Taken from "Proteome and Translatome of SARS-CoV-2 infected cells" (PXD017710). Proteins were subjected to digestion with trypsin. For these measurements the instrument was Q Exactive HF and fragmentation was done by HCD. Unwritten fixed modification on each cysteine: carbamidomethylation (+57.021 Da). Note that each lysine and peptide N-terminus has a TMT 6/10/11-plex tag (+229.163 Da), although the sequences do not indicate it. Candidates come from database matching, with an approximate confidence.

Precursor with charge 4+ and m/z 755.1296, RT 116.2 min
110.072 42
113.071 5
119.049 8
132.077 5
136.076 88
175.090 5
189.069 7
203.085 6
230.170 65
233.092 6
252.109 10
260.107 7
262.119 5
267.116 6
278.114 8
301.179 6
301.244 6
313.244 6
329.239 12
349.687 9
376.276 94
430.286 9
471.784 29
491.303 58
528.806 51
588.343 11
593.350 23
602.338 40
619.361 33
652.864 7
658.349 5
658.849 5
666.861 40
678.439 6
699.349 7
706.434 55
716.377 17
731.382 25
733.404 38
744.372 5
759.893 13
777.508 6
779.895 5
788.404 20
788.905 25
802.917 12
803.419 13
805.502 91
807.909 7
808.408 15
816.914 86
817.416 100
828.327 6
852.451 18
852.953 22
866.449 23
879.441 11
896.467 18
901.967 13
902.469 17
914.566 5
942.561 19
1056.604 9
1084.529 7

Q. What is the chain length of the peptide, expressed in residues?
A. Peptide length = 23 residues.

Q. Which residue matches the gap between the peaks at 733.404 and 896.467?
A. Gap: 163.063 | Match: tyrosine (Y) | Residue mass: 163.063

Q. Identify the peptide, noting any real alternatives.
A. VTYLVHNFEEGGGVAMGMYNQDK
Confidence: 99%
Competing matches: none close

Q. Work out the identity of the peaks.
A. 817.416 b13^2+ 13C, 376.276 y1, 805.502 b5, 136.076 Y immonium, 816.914 b13^2+, 230.170 cleaved tag, 491.303 y2, 706.434 b4, 528.806 b7^2+, 110.072 H immonium, 602.338 b8^2+, 666.861 b9^2+, 733.404 y4, 619.361 y3, 471.784 b6^2+, 731.382 b10^2+, 788.905 b12^2+ 13C, 593.350 b3, 866.449 b14^2+, 788.404 b12^2+, 942.561 b6, 896.467 y5, 902.469 b15^2+ 13C, 716.377 y4-NH3, 808.408 b13-NH3^2+, 901.967 b15^2+, 759.893 b11^2+, 329.239 b1, 879.441 y5-NH3, 252.109 internal HN, 430.286 b2, 1056.604 b7, 278.114 internal YN, 260.107 internal AMG, 189.069 internal MG, 807.909 b13-H2O^2+, 1084.529 y7, 301.244 a1, 777.508 a5, 678.439 a4, 301.179 y3-H2O^2+, 203.085 internal AM, 175.090 internal AM-CO, 658.849 b9-NH3^2+ 13C, 914.566 a6, 779.895 b12-NH3^2+, 658.349 b9-NH3^2+, 262.119 internal NF